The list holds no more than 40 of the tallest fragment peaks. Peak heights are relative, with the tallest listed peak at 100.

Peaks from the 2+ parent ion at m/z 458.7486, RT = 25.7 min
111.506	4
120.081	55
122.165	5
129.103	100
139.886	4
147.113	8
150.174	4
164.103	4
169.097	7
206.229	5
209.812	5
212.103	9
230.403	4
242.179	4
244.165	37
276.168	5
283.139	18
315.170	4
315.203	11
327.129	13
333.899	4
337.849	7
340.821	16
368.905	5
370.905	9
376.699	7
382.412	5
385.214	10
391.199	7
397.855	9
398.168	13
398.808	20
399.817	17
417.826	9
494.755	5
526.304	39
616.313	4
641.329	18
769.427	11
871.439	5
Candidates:
1. FKDPNAPK | very likely
PTMs: none; Explained intensity: 67%; Backbone bonds with an ion: 6 of 7; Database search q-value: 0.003; Residues whose order the peaks leave open: P4-N5
Fragment assignments: 120.081 imm. F, 129.103 y1-H2O, 147.113 y1, 244.165 y2, 276.168 b2, 283.139 internal PNA, 315.203 y3, 327.129 internal DPN, 376.699 y7-NH3²⁺, 385.214 y7²⁺, 391.199 b3, 398.168 internal DPNA, 526.304 y5, 641.329 y6, 769.427 y7

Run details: Species of origin: Homo sapiens. The sample: material: peripheral blood mononuclear cells; clinical group: acute myeloid leukemia; extract: HLA-bound peptides (immunoprecipitation). These peptides were analyzed without prior protease digestion. Fragmentation was done with HCD.